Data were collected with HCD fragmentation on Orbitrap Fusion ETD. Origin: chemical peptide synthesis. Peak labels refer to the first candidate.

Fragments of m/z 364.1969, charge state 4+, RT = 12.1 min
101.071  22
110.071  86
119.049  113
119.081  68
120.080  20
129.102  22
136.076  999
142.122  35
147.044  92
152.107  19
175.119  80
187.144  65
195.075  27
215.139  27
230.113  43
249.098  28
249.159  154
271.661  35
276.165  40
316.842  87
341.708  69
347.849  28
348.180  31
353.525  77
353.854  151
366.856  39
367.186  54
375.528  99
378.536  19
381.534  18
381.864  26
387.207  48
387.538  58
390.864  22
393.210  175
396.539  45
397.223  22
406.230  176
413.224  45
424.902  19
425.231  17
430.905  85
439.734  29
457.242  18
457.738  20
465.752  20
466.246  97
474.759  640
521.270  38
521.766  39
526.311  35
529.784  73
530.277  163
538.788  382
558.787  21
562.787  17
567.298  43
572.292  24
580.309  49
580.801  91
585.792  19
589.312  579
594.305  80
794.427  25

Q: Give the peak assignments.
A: 175.119 y1+, 276.165 y2+, 413.224 y3+, 526.311 y4+, 341.708 y5++, 406.230 y6++, 474.759 y7++, 316.842 y7+++, 538.788 y8++, 589.312 y9++, 393.210 y9+++, 430.905 y10+++, 347.849 b8+++, 794.427 y6-NH3+, 397.223 y6-H2O++, 465.752 y7-H2O++, 466.246 y7-NH3++, 529.784 y8-H2O++, 530.277 y8-NH3++, 580.309 y9-H2O++, 580.801 b9-H2O++, 249.159 a2+, 187.144 int LT-CO, 215.139 int LT, 230.113 int TQ, 101.071 imm. Q, 110.071 imm. H, 136.076 imm. Y, 348.180 b8+++ isotope

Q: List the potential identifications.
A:
1) YLTQHERIHTR (0.99)

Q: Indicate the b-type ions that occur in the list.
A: b8.